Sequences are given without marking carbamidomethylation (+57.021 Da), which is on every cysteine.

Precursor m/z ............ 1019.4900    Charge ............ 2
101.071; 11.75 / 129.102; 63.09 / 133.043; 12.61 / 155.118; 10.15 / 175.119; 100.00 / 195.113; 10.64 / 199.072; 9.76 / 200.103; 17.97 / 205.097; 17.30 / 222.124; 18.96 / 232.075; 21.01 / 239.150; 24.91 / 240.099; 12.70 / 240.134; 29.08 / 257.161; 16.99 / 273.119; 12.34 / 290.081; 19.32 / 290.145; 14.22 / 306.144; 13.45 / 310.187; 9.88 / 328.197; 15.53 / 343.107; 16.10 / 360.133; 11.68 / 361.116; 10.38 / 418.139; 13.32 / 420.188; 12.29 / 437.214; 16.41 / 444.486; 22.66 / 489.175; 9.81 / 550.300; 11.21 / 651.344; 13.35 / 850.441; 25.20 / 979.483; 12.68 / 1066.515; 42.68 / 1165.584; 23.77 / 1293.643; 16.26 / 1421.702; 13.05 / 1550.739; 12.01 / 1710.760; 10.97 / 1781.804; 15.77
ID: KQACEQQVSEAQTLFDR - 99%
Calculated mass: 2036.9586 Da | Precursor error: +3.4 ppm | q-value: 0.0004 | Protein: Endophilin-B1 (CSKR_103167, A0A3R7CWF3) | Order not shown by the fragments: K1-Q2, A11-Q12
Fragment assignments: y1 (175.12) | y2 (290.15) | y3 (437.21) | y4 (550.30) | y5 (651.34) | y7 (850.44) | y8 (979.48) | y9 (1066.52) | y10 (1165.58) | y11 (1293.64) | y12 (1421.70) | y13 (1550.74) | y14 (1710.76) | y15 (1781.80) | b2 (257.16) | b3 (328.20) | y2-NH3 (273.12) | y3-NH3 (420.19) | b2-H2O (239.15) | b2-NH3 (240.13) | b3-H2O (310.19) | int. QA (200.10) | int. AC (232.08) | int. CE (290.08) | int. ACE-H2O (343.11) | int. QAC (360.13) | int. ACE (361.12) | int. CEQ (418.14) | int. QACE (489.18) | immonium Q (101.07) | immonium C(cam) (133.04)

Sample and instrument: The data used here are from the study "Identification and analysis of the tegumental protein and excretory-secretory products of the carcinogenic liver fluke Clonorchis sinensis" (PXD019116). Organisms in this study: Rattus norvegicus and Clonorchis sinensis. The sample: time: adult stage. Peptides were generated by digestion with trypsin. For these measurements the instrument was LTQ Orbitrap Elite.